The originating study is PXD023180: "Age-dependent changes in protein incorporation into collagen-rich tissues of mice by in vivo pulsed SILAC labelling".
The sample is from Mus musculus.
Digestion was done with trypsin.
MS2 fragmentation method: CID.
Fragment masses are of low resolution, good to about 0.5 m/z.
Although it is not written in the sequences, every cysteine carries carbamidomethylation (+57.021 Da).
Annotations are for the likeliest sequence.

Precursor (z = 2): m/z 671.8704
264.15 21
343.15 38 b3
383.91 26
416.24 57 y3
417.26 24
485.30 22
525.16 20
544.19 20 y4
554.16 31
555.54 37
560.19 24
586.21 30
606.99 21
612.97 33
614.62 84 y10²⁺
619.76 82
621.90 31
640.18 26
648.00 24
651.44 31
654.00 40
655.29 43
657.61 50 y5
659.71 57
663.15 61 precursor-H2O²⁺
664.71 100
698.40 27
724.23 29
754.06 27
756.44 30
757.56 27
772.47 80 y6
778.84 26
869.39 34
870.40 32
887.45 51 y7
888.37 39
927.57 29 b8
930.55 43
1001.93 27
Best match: DNLIDDLQRLK
Certainty: very strong
Lower-ranked matches: -
Calculated mass: 1341.7252 Da | Precursor mass error: +0.8 ppm | Share of listed intensity explained: 31% | Cleavages seen: 7 of 10 | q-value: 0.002 | Source protein: Desmin (Des, P31001) | Protein positions: 180-190 | Observed mass: 1341.726 Da | Order not fixed by the main ion series: N2-L3, R9-K11